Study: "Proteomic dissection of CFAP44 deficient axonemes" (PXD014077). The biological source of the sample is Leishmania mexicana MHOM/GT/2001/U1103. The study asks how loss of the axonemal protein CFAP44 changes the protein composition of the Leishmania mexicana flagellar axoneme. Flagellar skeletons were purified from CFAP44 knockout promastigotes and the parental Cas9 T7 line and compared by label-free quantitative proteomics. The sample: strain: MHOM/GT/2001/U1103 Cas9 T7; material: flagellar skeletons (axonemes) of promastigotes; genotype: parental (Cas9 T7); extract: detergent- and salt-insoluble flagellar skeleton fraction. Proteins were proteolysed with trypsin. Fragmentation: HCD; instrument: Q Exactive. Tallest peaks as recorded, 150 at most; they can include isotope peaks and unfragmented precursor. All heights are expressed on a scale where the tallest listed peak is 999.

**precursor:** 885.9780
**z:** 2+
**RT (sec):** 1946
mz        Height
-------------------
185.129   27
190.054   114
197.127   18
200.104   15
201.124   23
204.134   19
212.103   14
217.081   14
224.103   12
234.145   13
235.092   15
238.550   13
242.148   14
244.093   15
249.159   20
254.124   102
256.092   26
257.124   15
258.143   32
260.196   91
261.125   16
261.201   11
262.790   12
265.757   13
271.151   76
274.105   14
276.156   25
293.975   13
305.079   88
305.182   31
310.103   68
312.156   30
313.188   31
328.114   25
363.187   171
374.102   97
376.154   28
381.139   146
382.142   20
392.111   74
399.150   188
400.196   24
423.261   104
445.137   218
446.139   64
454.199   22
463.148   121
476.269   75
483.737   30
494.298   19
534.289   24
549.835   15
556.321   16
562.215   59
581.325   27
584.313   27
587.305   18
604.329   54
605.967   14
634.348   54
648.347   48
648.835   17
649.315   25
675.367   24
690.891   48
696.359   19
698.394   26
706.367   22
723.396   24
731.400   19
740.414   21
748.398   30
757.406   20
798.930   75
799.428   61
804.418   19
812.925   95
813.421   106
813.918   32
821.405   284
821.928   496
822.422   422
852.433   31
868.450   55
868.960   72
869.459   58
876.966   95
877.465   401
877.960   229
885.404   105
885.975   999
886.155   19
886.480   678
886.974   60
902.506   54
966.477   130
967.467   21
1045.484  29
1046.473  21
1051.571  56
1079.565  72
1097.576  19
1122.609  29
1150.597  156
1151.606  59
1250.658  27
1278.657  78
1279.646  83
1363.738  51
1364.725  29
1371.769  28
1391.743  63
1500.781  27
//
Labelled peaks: 276.156 = y2+ +EK, 363.187 = y3+ +S, 476.269 = y4+ +L, 604.329 = y5+ +Q, 675.367 = y6+ +A, 902.506 = y8+ +NL, 1371.769 = y12+, 1500.781 = y13+ +E, 271.151 = b2+ +NR, 400.196 = b3+ +E, 584.313 = b5+ +AL, 740.414 = b6+ +R, 648.347 = b11++, 748.398 = b13++ +LS, 812.925 = b14++ +E, 258.143 = y2-H2O+, 587.305 = y5-NH3+, 254.124 = b2-NH3+, 454.199 = b4-NH3+, 723.396 = b6-NH3+, 852.433 = b7-NH3+, 966.477 = b8-NH3+, 483.737 = b8-NH3++, 1079.565 = b9-NH3+, 1150.597 = b10-NH3+, 1278.657 = b11-NH3+, 1391.743 = b12-NH3+, 696.359 = b12-NH3++, 804.418 = b14-NH3++, 556.321 = a5+, 876.966 = p-H2O++, 877.465 = p-NH3++, 885.975 = p++, 313.188 = int. LAQ, 813.421 = b14++ M+1, 813.918 = b14++ M+2, 877.960 = p-NH3++ M+1, 886.480 = p++ M+1, 1151.606 = b10-NH3+ M+1
Candidates, best first:
1) NREALRENLAQLSEK | 0.99
Calculated mass: 1769.9384 Da
Share of listed intensity explained: 49%
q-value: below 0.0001
Protein match: Flagellar attachment zone protein 1 conserved domain-containing protein (LMXM_26_1960, E9AYH6)
Residues: 105-119
Observed mass: 1769.941 Da
Stretches of unproven order: N1-R2, A4-L5, N8-L9